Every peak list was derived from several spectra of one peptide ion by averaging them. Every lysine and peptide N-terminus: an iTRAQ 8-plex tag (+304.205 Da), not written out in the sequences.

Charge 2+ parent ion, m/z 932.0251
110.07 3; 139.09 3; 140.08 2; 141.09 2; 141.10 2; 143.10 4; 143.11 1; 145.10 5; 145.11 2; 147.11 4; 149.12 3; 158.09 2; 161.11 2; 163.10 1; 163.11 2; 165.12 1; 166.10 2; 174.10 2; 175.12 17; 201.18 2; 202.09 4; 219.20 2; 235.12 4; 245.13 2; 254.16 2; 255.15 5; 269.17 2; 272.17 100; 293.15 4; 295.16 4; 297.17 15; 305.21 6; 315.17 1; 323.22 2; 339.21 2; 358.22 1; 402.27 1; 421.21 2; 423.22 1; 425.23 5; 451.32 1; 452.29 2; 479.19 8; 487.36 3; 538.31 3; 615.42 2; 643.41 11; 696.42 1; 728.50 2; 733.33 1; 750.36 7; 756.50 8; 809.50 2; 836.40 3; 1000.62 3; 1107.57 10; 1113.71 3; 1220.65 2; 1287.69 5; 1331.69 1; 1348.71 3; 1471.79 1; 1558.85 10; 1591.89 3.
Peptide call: PIQLPFIPHEDPR
Confidence: very strong
Modified residues: only the fixed ones; Formula: C80[13C]7H135N22[15N]O22; Calculated monoisotopic mass: 1862.0357 Da; Protein match: Dihydrolipoyl dehydrogenase (lpdA, P0A9P0); Location: 149-161
Peak annotations: 175.12 y1 | 272.17 y2 | 750.36 y6 | 1107.57 y9 | 1220.65 y10 | 1348.71 y11 | 402.27 b1 | 643.41 b3 | 756.50 b4 | 1000.62 b6 | 1113.71 b7 | 1591.89 b11 | 158.09 y1-NH3 | 254.16 y2-H2O | 255.15 y2-NH3 | 733.33 y6-NH3 | 423.22 y7-H2O++ | 1331.69 y11-NH3 | 487.36 a2 | 615.42 a3 | 728.50 a4 | 235.12 internal-PH | 245.13 internal-PF | 339.21 internal-QLP | 358.22 internal-LPF | 452.29 internal-IQLP | 479.19 internal-PHED | 110.07 immonium H | 305.21 whole tag

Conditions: The sample was sourced from Escherichia coli. Peptides were fragmented with HCD.